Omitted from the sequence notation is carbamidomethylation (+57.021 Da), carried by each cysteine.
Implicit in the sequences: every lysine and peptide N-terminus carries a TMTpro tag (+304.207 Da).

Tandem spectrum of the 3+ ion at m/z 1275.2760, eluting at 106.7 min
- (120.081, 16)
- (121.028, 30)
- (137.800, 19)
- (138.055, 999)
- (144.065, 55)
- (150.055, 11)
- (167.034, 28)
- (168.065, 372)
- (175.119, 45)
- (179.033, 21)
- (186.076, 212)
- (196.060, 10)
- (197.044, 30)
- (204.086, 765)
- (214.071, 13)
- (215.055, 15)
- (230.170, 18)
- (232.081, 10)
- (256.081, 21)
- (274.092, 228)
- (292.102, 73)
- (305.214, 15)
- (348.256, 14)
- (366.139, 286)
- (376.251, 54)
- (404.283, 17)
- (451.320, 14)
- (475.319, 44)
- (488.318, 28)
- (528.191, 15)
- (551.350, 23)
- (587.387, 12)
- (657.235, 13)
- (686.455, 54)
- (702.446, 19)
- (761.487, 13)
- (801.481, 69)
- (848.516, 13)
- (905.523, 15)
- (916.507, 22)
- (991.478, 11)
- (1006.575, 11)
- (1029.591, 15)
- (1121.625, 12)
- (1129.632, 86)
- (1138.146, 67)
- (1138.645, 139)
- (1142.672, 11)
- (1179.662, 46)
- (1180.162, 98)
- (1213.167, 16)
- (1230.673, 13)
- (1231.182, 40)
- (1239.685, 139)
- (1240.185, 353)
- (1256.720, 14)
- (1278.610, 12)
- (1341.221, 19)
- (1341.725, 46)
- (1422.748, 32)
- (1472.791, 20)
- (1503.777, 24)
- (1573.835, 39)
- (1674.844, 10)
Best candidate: AVN(+1548.54)ITSENLIDDVVSLIR [90%]
Explained intensity: 78%
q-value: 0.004
Organism: Homo sapiens
Precursor neutral mass: 3822.806 Da
Order not shown by the fragments: N3-I4, S6-E7, S15-I17
Peak annotations:
- (120.081, 16) none
- (121.028, 30) none
- (137.800, 19) none
- (138.055, 999) HexNAc fragment
- (144.065, 55) HexNAc fragment
- (150.055, 11) none
- (167.034, 28) none
- (168.065, 372) HexNAc-2H2O
- (175.119, 45) y_1
- (179.033, 21) none
- (186.076, 212) HexNAc-H2O
- (196.060, 10) none
- (197.044, 30) none
- (204.086, 765) HexNAc
- (214.071, 13) none
- (215.055, 15) none
- (230.170, 18) none
- (232.081, 10) none
- (256.081, 21) none
- (274.092, 228) NeuAc-H2O
- (292.102, 73) NeuAc
- (305.214, 15) whole tag
- (348.256, 14) a_1
- (366.139, 286) HexHexNAc
- (376.251, 54) b_1
- (404.283, 17) none
- (451.320, 14) none
- (475.319, 44) b_2
- (488.318, 28) y_4
- (528.191, 15) Hex2HexNAc
- (551.350, 23) none
- (587.387, 12) y_5
- (657.235, 13) HexHexNAcNeuAc
- (686.455, 54) y_6
- (702.446, 19) b_4
- (761.487, 13) none
- (801.481, 69) y_7
- (848.516, 13) none
- (905.523, 15) none
- (916.507, 22) y_8
- (991.478, 11) none
- (1006.575, 11) none
- (1029.591, 15) y_9
- (1121.625, 12) none
- (1129.632, 86) none
- (1138.146, 67) Y0++
- (1138.645, 139) Y0++ isotope
- (1142.672, 11) y_10
- (1179.662, 46) none
- (1180.162, 98) none
- (1213.167, 16) none
- (1230.673, 13) none
- (1231.182, 40) none
- (1239.685, 139) y_11-NH3
- (1240.185, 353) none
- (1256.720, 14) y_11
- (1278.610, 12) none
- (1341.221, 19) Y2++
- (1341.725, 46) Y2++ isotope
- (1422.748, 32) none
- (1472.791, 20) y_13
- (1503.777, 24) none
- (1573.835, 39) y_14
- (1674.844, 10) none

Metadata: The sample was prepared from Homo sapiens. The proteins underwent trypsin digestion. Acquisition: HCD on Orbitrap Exploris 480.